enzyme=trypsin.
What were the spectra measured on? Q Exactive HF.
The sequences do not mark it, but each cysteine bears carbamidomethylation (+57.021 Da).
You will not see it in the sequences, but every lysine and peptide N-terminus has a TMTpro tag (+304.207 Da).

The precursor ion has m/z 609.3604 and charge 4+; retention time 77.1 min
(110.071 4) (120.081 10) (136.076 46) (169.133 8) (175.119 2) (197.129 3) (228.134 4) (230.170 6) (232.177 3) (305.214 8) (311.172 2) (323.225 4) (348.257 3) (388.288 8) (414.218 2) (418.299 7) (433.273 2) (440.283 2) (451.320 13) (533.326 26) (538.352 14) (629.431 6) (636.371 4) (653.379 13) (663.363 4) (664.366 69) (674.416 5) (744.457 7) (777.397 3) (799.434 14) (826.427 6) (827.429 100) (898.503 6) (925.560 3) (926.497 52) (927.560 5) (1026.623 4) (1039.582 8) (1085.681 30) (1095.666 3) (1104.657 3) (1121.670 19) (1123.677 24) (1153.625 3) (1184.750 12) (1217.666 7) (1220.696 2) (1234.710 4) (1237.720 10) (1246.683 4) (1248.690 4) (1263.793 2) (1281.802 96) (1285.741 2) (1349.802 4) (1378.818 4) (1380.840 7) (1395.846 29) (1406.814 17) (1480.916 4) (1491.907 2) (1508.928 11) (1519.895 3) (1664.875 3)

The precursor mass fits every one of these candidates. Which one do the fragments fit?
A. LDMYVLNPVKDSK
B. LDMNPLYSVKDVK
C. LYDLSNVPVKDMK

Answer: A (LDMYVLNPVKDSK). Matches among the b and y ions: 15 for A, 4 for B and 2 for C.

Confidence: 99%
Annotation: 827.43 b4; 1281.80 y6; 664.37 b3; 926.50 b5; 136.08 imm(Y); 1085.68 y4; 1395.85 y7; 533.33 b2; 799.43 a4; 538.35 y2; 451.32 y1; 653.38 y3; 1184.75 y5; 1508.93 y8; 1039.58 b6; 305.21 tag ion; 169.13 PV-CO internal; 418.30 b1; 744.46 PVKD internal; 898.50 a5; 629.43 PVK internal; 228.13 LN internal; 1378.82 y7-NH3; 636.37 a3; 1153.63 b7; 197.13 PV internal; 1263.79 y6-H2O; 311.17 NPV internal; 1491.91 y8-NH3